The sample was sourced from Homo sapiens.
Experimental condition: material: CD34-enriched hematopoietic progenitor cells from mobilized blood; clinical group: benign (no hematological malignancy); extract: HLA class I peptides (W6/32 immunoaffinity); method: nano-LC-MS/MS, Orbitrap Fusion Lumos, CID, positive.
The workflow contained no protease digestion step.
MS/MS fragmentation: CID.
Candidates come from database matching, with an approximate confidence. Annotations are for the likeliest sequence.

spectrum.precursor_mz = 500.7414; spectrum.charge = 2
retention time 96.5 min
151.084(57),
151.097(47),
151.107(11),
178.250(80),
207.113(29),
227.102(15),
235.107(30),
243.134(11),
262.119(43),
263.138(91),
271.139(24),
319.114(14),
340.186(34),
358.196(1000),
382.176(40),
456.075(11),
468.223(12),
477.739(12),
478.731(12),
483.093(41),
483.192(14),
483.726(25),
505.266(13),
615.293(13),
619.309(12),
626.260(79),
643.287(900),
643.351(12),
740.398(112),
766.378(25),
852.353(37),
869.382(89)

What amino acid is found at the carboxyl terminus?
L/I, that is, leucine or isoleucine.

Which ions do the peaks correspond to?
207.113 a2, 227.102 int PE, 235.107 b2, 243.134 y2-H2O, 262.119 int FN, 340.186 y3-H2O, 358.196 y3, 382.176 b3, 505.266 y4, 615.293 a5, 619.309 y5, 626.260 b5-NH3, 643.287 b5, 766.378 y6, 852.353 b7-NH3, 869.382 b7

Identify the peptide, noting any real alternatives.
- AYFNFPEL (99%)

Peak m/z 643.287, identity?
You are looking at b5 at m/z 643.287, which corresponds to the first 5 residues (AYFNF), charge 1+.